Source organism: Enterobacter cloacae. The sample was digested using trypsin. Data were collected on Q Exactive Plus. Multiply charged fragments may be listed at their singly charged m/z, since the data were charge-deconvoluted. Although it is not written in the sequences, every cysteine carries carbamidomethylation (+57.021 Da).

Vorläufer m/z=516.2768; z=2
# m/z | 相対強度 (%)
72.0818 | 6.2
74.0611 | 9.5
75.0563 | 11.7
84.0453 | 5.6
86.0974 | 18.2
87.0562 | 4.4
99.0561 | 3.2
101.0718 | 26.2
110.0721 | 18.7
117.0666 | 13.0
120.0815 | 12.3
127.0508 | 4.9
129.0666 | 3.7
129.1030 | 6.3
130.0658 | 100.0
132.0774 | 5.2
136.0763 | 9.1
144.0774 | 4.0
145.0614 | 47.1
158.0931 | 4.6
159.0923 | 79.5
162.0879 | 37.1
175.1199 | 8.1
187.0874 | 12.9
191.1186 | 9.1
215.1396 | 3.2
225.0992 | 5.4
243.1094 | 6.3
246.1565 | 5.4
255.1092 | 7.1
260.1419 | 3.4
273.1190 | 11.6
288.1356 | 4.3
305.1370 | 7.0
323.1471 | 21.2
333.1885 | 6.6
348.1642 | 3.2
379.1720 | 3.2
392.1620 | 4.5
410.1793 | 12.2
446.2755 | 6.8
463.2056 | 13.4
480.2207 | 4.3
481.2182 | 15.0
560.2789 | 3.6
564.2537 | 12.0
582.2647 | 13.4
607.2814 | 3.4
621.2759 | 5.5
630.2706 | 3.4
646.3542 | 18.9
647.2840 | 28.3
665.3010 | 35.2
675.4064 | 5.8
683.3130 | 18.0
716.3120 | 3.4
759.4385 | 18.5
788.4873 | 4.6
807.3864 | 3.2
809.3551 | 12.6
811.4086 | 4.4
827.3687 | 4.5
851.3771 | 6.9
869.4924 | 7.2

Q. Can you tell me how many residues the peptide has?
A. The peptide has 10 residues.

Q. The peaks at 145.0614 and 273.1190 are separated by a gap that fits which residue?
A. A difference of 128.0576 is observed; it matches glutamine (Q), residue mass 128.0586.

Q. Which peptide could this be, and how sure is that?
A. GSQLEALSAR (0.99)

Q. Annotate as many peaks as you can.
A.
m/z 84.0453: Imm-E-H2O
m/z 86.0974: Imm-L/I
m/z 101.0718: Imm-Q
m/z 117.0666: a2
m/z 127.0508: b2-H2O
m/z 145.0614: b2
m/z 158.0931: y1-NH3
m/z 175.1199: y1
m/z 246.1565: y2
m/z 255.1092: b3-H2O
m/z 273.1190: b3
m/z 333.1885: y3
m/z 446.2755: y4
m/z 646.3542: y6
m/z 759.4385: y7
m/z 869.4924: y8-H2O

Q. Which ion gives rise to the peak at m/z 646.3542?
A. That peak, m/z 646.3542, is y6: the last 6 residues (EALSAR), charge 1+.